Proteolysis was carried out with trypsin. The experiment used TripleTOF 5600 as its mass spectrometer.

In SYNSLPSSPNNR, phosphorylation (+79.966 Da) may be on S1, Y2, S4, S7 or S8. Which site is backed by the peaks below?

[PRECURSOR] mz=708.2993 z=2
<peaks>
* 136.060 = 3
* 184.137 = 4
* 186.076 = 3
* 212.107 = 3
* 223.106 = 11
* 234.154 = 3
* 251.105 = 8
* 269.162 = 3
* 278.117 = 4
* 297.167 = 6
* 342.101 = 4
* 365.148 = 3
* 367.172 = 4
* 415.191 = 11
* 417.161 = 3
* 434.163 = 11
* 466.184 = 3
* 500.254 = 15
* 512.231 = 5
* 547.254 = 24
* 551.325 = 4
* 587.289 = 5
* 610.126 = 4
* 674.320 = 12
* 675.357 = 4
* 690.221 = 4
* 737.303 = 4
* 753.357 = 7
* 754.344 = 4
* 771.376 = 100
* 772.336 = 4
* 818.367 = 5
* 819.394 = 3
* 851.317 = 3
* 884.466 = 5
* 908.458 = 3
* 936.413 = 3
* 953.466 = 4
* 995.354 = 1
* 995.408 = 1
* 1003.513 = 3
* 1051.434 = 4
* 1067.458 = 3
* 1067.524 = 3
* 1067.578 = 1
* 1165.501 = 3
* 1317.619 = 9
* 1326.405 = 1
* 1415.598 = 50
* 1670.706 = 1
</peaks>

The modification is on S4: SYNS(+79.97)LPSSPNNR. A fit to b2 at 251.105, b3 at 365.148 and y10 at 1165.501 is obtained with S4 and not with Y2. Evidence: b2 at 251.105, b3 at 365.148 and y10 at 1165.501. Fits S4. Does not fit S1. The ion evidence from y6 at 674.320, y7 at 771.376 and y8 at 884.466 matches a modified S4 and not a modification on S7.

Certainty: 99%
Assignments: 223.106 a2, 251.105 b2, 365.148 b3, 434.163 b4-H3PO4, 500.254 y4, 547.254 b5-H3PO4, 587.289 y5, 674.320 y6, 753.357 y7-H2O, 754.344 y7-NH3, 771.376 y7, 818.367 b8-H3PO4, 884.466 y8, 953.466 y9-H3PO4, 1067.524 y10-H3PO4, 1165.501 y10, 1415.598 parent